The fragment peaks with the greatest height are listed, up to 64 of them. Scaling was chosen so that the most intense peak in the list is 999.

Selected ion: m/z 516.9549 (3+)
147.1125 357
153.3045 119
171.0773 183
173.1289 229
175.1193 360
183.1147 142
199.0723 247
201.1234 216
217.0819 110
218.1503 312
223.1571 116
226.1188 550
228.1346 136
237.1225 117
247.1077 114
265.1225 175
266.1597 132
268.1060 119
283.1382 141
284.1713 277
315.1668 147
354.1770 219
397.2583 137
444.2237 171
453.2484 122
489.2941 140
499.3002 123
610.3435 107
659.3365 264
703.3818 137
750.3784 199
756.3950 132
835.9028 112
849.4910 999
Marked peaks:
ion	m/z
y1 +K	147.1125
y2 +H	284.1713
y3 +L	397.2583
y8	849.4910
y9(2+) +K	489.2941
y12(2+) +AGN	610.3435
b2 +ES	217.0819
y2-18	266.1597
b2-18	199.0723
int(PAN)	283.1382
int(PANA)	354.1770
int(PANAV)	453.2484
First choice: ESLAGNKPANAVLHK
Reliability: 99%
Alternatives: none
Formula: C67H113N21O21
Mass error: +0.6 ppm
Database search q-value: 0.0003
Measured neutral mass: 1547.843 Da
Stretches of unproven order: E1-S2, A4-N6, P8-V12

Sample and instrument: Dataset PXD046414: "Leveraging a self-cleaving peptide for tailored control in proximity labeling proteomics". The material is from Homo sapiens. Protein digestion was performed with trypsin. Analysis was carried out on Q Exactive HF. Peaks come from MaxQuant's processed lists, in which most multiply charged fragments are given as 1+.